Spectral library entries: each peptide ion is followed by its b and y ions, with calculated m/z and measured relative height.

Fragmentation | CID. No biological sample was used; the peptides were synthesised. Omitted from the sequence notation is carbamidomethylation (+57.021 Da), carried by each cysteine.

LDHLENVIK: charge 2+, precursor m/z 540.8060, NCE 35
```
[229.118,1] b2
[237.158,1] y4++
[260.197,4] y2
[304.656,1] b5++
[358.221,1] y6++
[359.265,1] y3
[361.677,1] b6++
[366.177,14] b3
[411.211,1] b7++
[426.751,100] y7++
[467.753,1] b8++
[473.308,6] y4
[479.261,7] b4
[484.264,18] y8++
[602.351,21] y5
[608.304,6] b5
[715.435,24] y6
[722.347,1] b6
[821.415,12] b7
[852.494,6] y7
[934.499,13] b8
[967.521,1] y8
```

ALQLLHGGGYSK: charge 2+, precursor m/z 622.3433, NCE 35
```
[185.128,2] b2
[234.145,5] y2
[284.640,1] y6++
[313.187,25] b3
[353.169,3] y7++
[367.221,1] b7++
[395.732,1] b8++
[397.208,3] y3
[424.243,1] b9++
[426.271,26] b4
[454.230,4] y4
[466.253,4] y9++
[505.775,1] b10++
[511.251,16] y5
[530.283,32] y10++
[539.355,16] b5
[549.291,1] b11++
[568.273,63] y6
[586.825,13] y11++
[676.414,30] b6
[705.331,100] y7
[733.436,6] b7
[790.457,3] b8
[818.416,55] y8
[847.478,4] b9
[931.500,38] y9
[1010.542,13] b10
[1059.558,9] y10
[1097.574,8] b11
[1172.642,1] y11
```

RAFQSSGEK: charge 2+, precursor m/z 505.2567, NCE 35
```
[147.113,2] y1
[210.608,1] y4++
[228.146,1] b2
[252.140,4] b4++
[254.124,3] y5++
[276.155,1] y2
[333.177,2] y3
[339.172,9] b6++
[367.683,6] b7++
[375.214,2] b3
[391.688,8] y7++
[420.209,1] y4
[427.206,8] y8++
[432.204,3] b8++
[590.305,2] b5
[635.299,9] y6
[677.337,100] b6
[734.358,4] b7
[782.368,5] y7
[853.405,1] y8
[863.401,30] b8
```

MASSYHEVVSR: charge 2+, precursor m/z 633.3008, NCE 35
```
[203.085,4] b2
[262.151,10] y2
[290.117,3] b3
[295.169,1] y5++
[339.139,1] b6++
[361.219,15] y3
[363.698,15] y6++
[377.149,1] b4
[403.661,1] b7++
[445.230,9] y7++
[453.195,1] b8++
[460.288,22] y4
[488.746,19] y8++
[532.262,100] y9++
[540.212,3] b5
[546.245,1] b10++
[567.781,37] y10++
[589.330,40] y5
[677.271,13] b6
[726.389,71] y6
[806.314,12] b7
[889.453,25] y7
[905.382,13] b8
[976.485,16] y8
[1004.451,13] b9
[1063.517,27] y9
[1091.483,4] b10
[1134.554,6] y10
```

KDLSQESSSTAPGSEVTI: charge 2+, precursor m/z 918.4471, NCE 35
```
[332.218,1] y3
[357.213,1] b3
[444.245,1] b4
[461.261,1] y4
[548.293,1] y5
[572.304,2] b5
[605.314,1] y6
[616.294,1] b12++
[644.804,1] b13++
[688.320,1] b14++
[701.346,6] b6
[702.367,87] y7
[752.842,6] b15++
[773.404,17] y8
[788.378,6] b7
[802.376,19] b16++
[852.900,15] b17++
[874.452,3] y9
[875.411,7] b8
[961.484,3] y10
[962.443,5] b9
[1048.516,2] y11
[1063.490,17] b10
[1134.527,100] b11
[1135.548,43] y12
[1231.580,1] b12
[1264.590,2] y13
[1288.602,1] b13
[1375.634,2] b14
[1392.649,1] y14
[1479.681,1] y15
[1504.676,3] b15
[1592.765,1] y16
[1603.745,3] b16
[1704.792,1] b17
[1707.792,1] y17
```

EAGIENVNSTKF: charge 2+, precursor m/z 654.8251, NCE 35
```
[201.087,2] b2
[258.108,3] b3
[294.181,22] y2
[371.193,8] b4
[395.229,14] y3
[405.211,1] y7++
[469.733,1] y8++
[482.261,51] y4
[500.235,8] b5
[526.275,3] y9++
[554.785,22] y10++
[572.286,8] b11++
[590.304,3] y11++
[596.304,65] y5
[614.278,4] b6
[695.372,83] y6
[713.346,11] b7
[809.415,74] y7
[827.389,9] b8
[914.421,6] b9
[938.458,100] y8
[1015.469,27] b10
[1051.542,5] y9
[1108.563,22] y10
[1143.564,3] b11
[1179.600,1] y11
```